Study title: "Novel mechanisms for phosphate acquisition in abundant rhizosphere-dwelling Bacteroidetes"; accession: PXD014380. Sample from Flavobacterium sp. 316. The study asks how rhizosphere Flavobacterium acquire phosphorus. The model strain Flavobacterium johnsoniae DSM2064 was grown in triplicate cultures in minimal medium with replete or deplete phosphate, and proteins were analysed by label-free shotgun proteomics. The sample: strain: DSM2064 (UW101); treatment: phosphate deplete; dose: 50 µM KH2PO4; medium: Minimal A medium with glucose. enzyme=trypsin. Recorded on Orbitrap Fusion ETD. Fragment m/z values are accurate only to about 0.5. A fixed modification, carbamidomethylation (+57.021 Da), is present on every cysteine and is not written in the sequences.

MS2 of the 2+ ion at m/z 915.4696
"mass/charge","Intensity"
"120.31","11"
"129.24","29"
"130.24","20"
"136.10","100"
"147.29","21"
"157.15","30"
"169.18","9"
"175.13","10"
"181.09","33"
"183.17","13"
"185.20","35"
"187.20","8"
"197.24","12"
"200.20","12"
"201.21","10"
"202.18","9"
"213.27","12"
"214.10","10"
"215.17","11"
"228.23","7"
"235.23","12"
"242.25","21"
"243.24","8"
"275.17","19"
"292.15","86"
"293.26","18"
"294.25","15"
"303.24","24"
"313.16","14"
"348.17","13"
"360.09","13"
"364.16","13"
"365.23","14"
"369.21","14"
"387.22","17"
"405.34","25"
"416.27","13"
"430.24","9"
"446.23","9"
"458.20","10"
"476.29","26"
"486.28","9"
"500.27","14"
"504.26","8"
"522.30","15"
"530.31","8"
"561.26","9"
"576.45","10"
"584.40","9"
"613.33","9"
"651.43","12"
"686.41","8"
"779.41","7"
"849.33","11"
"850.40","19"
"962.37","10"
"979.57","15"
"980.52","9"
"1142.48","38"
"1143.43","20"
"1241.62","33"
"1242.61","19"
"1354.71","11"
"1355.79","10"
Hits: unknown